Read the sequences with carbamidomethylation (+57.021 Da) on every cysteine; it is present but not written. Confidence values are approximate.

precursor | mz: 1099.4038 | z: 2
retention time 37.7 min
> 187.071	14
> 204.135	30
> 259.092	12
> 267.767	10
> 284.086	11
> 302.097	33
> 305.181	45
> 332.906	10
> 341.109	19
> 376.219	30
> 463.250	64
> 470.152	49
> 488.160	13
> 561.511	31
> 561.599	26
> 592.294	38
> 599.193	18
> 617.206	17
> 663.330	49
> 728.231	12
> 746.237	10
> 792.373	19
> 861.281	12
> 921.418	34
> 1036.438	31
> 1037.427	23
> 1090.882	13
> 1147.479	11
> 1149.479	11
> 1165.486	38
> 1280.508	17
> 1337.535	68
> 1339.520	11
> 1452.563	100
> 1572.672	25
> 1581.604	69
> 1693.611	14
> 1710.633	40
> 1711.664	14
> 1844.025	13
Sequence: EGDGEEEDGDEDEEAESATGK, near certain
Monoisotopic mass: 2196.7938 Da; Error: -0.4 ppm; Protein match: Prothymosin alpha (PTMA, P06454); Location: 69-89; Protein's organism: Homo sapiens
Assignments:
  187.071 b2
  204.135 y2
  259.092 int(EE)
  284.086 b3-H2O
  302.097 b3
  305.181 y3
  341.109 b4-H2O
  376.219 y4
  463.250 y5
  470.152 b5-H2O
  488.160 b5
  592.294 y6
  599.193 b6-H2O
  617.206 b6
  663.330 y7
  728.231 b7-H2O
  746.237 b7
  792.373 y8
  861.281 b8
  921.418 y9
  1036.438 y10
  1090.882 precursor-NH3++
  1147.479 y11-H2O
  1165.486 y11
  1280.508 y12
  1337.535 y13
  1452.563 y14
  1581.604 y15
  1693.611 y16-NH3
  1710.633 y16

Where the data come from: Origin (species): Homo sapiens. Sample conditions: strain: NB4; material: cells; medium: RPMI-1640; method: label-free nanoLC-MS/MS, Q Exactive, Top10 HCD. Fragmented using HCD.